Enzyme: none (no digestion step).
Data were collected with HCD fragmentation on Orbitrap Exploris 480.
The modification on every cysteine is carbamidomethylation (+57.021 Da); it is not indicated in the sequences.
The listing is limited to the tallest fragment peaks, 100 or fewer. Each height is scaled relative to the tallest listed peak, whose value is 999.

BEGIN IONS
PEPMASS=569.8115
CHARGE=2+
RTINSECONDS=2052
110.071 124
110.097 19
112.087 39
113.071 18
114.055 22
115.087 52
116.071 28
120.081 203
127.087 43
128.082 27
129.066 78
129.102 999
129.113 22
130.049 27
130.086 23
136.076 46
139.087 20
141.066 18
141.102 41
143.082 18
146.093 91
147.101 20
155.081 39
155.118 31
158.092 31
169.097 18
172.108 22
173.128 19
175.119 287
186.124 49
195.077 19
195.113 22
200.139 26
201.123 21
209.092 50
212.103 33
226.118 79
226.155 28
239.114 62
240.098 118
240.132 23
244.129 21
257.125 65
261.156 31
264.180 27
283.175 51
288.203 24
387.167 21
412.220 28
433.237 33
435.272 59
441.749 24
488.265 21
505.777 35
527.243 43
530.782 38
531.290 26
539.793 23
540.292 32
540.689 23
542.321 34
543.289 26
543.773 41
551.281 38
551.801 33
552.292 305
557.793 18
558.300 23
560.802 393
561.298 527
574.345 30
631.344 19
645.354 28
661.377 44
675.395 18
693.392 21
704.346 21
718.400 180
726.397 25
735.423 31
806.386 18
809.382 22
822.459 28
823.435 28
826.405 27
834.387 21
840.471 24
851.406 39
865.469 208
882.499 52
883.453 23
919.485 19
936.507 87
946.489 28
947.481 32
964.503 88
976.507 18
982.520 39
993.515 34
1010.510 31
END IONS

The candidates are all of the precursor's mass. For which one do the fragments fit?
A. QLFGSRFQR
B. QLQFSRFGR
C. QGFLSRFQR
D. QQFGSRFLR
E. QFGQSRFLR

D: QQFGSRFLR. Matched b and y fragment ions: 4 for A, 3 for B, 4 for C, 11 for D and 7 for E.

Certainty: 99%
Assignments: 112.087 immonium R-NH3 | 120.081 immonium F | 129.113 immonium R | 158.092 y1-NH3 | 175.119 y1 | 239.114 b2-H2O | 240.098 b2-NH3 | 257.125 b2 | 288.203 y2 | 387.167 b3-NH3 | 433.237 y7-NH3²⁺ | 435.272 y3 | 441.749 y7²⁺ | 505.777 y8²⁺ | 560.802 precursor-H2O²⁺ | 561.298 precursor-NH3²⁺ | 574.345 y4-NH3 | 661.377 y5-NH3 | 704.346 b6 | 718.400 y6-NH3 | 735.423 y6 | 834.387 b7-NH3 | 851.406 b7 | 865.469 y7-NH3 | 882.499 y7 | 936.507 a8 | 946.489 b8-H2O | 947.481 b8-NH3 | 964.503 b8 | 993.515 y8-NH3